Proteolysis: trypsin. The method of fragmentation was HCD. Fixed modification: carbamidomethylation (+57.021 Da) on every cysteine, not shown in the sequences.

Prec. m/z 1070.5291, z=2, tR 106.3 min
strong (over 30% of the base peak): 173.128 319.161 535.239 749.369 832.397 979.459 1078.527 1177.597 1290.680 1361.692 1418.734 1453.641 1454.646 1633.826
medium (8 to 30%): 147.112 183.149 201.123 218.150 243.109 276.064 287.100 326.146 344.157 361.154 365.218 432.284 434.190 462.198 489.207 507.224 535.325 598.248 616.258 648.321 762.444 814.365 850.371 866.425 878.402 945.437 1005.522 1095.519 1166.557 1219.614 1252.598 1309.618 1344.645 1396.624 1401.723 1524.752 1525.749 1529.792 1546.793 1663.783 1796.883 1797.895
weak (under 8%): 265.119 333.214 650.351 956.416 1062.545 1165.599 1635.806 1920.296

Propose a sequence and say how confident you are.
1) GGQTYSQQLVVTETLTDGDK | 99%

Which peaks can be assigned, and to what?
147.11 [y1], 173.13 [internal VT-CO], 201.12 [internal VT], 243.11 [b3], 265.12 [internal TY], 319.16 [y3], 326.15 [b4-H2O], 344.16 [b4], 434.19 [y4], 489.21 [b5-H2O], 507.22 [b5], 535.24 [y5], 648.32 [y6], 749.37 [y7], 850.37 [b8], 878.40 [y8], 945.44 [b9-H2O], 979.46 [y9], 1078.53 [y10], 1177.60 [y11], 1290.68 [y12], 1401.72 [y13-NH3], 1418.73 [y13], 1546.79 [y14], 1633.83 [y15], 1796.88 [y16], 1797.90 [y16 iso1]

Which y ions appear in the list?
y1, y3, y4, y5, y6, y7, y8, y9, y10, y11, y12, y13, y14, y15 and y16.

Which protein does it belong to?
DNA topoisomerase (ATP-hydrolyzing) (top6A, Q6MJB7, Bdellovibrio bacteriovorus), residues 151 to 170.

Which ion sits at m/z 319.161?
Identity of m/z 319.161: y3 - the last 3 residues (GDK), charge 1+.